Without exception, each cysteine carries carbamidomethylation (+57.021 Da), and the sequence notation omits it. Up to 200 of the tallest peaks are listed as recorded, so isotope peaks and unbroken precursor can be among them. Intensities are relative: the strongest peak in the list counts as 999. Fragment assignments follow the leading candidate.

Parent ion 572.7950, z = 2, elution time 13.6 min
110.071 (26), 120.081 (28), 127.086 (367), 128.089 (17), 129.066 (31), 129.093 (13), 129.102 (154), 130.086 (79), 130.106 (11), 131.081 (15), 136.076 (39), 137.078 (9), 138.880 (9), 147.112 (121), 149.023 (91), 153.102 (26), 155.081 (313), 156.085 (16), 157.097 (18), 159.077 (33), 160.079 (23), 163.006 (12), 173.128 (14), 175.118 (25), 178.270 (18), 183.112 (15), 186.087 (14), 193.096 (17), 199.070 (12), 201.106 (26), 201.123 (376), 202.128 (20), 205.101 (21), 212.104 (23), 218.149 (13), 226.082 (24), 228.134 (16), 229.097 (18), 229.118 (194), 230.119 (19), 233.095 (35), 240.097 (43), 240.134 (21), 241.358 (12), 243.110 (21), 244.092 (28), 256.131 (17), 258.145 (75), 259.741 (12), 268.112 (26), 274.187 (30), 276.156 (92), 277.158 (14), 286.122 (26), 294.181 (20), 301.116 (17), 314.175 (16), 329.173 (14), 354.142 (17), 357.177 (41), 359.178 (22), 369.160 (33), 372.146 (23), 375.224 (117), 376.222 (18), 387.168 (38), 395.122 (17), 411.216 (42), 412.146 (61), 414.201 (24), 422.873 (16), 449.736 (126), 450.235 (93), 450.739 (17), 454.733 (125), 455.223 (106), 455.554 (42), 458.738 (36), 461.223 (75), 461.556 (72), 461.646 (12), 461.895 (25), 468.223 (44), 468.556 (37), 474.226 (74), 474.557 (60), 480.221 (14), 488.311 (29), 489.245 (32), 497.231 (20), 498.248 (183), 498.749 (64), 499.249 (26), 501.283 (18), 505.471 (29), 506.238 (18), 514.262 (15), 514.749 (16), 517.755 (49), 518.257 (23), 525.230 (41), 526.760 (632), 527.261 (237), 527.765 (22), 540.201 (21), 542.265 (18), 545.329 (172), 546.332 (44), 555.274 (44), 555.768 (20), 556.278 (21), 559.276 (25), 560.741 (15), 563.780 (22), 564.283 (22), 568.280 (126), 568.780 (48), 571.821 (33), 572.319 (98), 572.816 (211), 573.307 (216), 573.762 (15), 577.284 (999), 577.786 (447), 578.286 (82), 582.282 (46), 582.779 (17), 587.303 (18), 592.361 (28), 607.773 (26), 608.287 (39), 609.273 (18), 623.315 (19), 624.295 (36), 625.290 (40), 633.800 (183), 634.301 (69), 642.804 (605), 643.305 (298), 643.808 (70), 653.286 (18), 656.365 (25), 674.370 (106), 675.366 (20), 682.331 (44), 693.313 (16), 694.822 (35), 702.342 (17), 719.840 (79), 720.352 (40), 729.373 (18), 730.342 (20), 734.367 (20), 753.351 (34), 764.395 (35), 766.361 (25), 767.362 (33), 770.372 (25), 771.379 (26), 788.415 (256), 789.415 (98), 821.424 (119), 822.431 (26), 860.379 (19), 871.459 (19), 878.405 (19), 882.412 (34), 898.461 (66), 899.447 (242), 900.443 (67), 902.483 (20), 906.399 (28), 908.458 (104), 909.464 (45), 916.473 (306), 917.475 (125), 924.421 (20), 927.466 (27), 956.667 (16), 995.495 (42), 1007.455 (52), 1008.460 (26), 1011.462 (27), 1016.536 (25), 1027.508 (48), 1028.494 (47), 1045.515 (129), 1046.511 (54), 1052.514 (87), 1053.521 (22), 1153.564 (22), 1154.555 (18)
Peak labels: y1 (147.112); y2 (276.156); y3 (375.224); y4 (488.311); y5 (545.329); y6 (674.370); y7 (788.415); y8 (916.473); y8(2+) (458.738); y9 (1045.515); b2 (229.118); b3 (357.177); b7 (770.372); y1-H2O (129.102); y1-NH3 (130.086); y2-H2O (258.145); y6-H2O (656.365); y6-NH3(2+) (329.173); y8-H2O (898.461); y8-NH3 (899.447); y8-H2O(2+) (449.736); y9-H2O (1027.508); y9-NH3 (1028.494); y9-H2O(2+) (514.262); y9-NH3(2+) (514.749); a2 (201.123); parent-NH3(2+) (564.283); internal NEG (301.116); internal NEGL (414.201); y1-H2O iso1 (130.106); a2 iso1 (202.128); b2 iso1 (230.119); y2 iso1 (277.158); y8-H2O(2+) iso1 (450.235); y8-H2O(2+) iso2 (450.739); y5 iso1 (546.332); y7 iso1 (789.415); y8-NH3 iso1 (900.443); y8 iso1 (917.475); y9 iso1 (1046.511)
Peptide call: VEQNEGLVEK [almost certain, 99%]
PTMs: none | Formula: C48H81N13O19 | Explained intensity: 28% | Cleavages seen: 9 of 9 | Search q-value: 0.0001 | Observed mass: 1143.575 Da | Order not shown by the fragments: none

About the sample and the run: Digestion was done with trypsin. Instrument: LTQ Orbitrap (fragmentation by HCD).